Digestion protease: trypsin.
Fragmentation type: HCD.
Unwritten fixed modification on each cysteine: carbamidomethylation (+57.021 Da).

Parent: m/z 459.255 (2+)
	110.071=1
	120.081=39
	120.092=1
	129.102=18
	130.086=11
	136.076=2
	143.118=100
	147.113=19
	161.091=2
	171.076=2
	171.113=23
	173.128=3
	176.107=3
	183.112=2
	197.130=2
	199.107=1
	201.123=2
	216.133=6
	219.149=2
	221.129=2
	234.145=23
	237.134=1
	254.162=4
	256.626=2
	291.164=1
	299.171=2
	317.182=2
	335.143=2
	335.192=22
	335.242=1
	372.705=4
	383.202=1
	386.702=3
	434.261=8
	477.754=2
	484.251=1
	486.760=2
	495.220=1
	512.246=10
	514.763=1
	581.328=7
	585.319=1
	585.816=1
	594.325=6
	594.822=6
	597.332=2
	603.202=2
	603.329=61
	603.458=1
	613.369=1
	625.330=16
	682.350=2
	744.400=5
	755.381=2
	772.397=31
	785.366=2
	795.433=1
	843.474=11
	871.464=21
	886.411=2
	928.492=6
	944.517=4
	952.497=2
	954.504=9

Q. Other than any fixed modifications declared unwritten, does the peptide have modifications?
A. The answer is no.

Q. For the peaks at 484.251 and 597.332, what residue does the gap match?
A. The gap amounts to 113.081; the matching residue is leucine or isoleucine (L/I) at residue mass 113.084.

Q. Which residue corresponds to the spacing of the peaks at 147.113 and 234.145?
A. The interval measures 87.032 and matches serine (S), residue mass 87.032.

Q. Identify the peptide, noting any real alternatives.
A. GIGAGQISSK
How sure: 0.99

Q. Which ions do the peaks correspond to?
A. 129.102 -> y1-H2O, 130.086 -> y1-NH3, 143.118 -> a2, 147.113 -> y1, 171.113 -> b2, 216.133 -> y2-H2O, 234.145 -> y2, 299.171 -> b4, 434.261 -> y4, 484.251 -> b6, 597.332 -> b7
Probably mixed in: AVPREELFVTSK (3+, m/z 459.26): 335.192 -> y3, 581.328 -> y5, 682.350 -> b6, 795.433 -> b7, 952.497 -> y8